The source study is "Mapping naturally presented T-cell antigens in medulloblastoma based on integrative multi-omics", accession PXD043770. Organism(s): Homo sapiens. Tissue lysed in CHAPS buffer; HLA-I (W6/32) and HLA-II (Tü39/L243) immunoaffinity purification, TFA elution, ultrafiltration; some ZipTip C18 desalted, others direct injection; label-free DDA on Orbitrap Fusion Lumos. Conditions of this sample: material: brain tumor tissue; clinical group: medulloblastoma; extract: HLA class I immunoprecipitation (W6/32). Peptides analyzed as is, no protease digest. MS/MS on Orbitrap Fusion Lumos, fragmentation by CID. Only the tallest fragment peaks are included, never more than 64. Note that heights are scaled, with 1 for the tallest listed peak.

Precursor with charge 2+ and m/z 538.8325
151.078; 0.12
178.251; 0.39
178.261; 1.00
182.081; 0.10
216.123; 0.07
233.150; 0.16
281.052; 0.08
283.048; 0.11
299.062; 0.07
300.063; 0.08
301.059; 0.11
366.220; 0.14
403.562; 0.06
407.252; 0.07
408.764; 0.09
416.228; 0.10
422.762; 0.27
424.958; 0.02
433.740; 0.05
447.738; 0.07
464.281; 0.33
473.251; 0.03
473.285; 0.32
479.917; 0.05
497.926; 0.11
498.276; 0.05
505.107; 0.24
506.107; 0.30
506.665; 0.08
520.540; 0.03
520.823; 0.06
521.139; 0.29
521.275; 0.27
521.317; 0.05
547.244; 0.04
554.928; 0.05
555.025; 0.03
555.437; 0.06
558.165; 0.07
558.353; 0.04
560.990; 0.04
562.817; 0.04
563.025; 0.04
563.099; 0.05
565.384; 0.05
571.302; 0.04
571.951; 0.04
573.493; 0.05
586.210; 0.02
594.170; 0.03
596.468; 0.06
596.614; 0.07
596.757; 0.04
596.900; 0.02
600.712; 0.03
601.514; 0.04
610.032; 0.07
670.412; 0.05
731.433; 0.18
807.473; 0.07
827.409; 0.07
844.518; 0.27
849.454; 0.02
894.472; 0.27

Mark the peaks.
233.150,y2+
670.412,y6+
807.473,y7+
407.252,b3+
731.433,b6+
366.220,b6++
844.518,b7+
422.762,b7++
473.285,b8++
464.281,b8-H2O++

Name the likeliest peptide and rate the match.
IRHPNIITL
Assignment confidence: 0.99
Close rivals: n/a

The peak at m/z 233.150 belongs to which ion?
You are looking at y2+ at m/z 233.150, which corresponds to the last 2 residues (TL), charge 1+.

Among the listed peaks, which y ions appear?
y2, y6 and y7.

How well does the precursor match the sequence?
Taking 538.8324 as the calculated m/z, the error equals +0.2 ppm.

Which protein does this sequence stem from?
Death-associated protein kinase 3 (DAPK3, O43293), residues 71 to 79.